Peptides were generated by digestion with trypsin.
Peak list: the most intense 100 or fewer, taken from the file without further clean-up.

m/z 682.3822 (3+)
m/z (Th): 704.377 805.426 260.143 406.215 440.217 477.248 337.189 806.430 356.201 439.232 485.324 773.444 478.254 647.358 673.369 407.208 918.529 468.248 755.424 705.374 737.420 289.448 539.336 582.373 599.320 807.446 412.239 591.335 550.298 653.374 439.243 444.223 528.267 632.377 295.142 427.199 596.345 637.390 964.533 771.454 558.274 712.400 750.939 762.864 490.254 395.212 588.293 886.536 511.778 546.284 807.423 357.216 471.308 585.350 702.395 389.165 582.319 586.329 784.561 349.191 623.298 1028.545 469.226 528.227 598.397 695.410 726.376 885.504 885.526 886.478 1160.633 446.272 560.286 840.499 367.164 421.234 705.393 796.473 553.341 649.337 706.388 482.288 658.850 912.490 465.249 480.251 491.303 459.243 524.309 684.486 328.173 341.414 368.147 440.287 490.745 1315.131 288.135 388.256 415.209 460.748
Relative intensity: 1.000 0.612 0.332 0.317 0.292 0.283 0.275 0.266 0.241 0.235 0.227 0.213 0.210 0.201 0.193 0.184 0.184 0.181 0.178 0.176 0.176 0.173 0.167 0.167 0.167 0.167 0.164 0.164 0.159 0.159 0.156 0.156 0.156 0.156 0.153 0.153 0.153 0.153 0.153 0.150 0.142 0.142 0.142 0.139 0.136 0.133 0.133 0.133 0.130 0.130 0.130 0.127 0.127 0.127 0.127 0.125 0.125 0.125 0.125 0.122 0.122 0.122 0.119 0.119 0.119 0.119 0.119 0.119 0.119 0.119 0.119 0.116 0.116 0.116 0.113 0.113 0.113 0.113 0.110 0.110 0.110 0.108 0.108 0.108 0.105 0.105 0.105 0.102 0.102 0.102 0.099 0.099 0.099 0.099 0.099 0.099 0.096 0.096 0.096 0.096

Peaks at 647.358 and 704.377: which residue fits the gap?
The gap amounts to 57.019; the matching residue is glycine (G) at residue mass 57.021.

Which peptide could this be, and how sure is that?
TWKEKVINQLTGGLAGMAK
Estimated confidence: 99%

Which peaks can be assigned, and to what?
mz,ion
260.143,a2
288.135,b2
337.189,b5 2+
349.191,y3
357.216,int. EKV
406.215,y4
444.223,int. WKE
477.248,y5
647.358,y7
673.369,b5
704.377,y8
750.939,y15 2+
805.426,y9
806.430,y9 iso1
885.526,b7
886.536,b7 iso1
1028.545,y11-H2O

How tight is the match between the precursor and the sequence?
Calculated m/z 682.3786 implies an error of +5.3 ppm.

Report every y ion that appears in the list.
y3, y4, y5, y7, y8, y9 and y15.

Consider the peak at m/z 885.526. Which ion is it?
m/z 885.526 is identified as b7, representing the first 7 residues (TWKEKVI), charge 1+.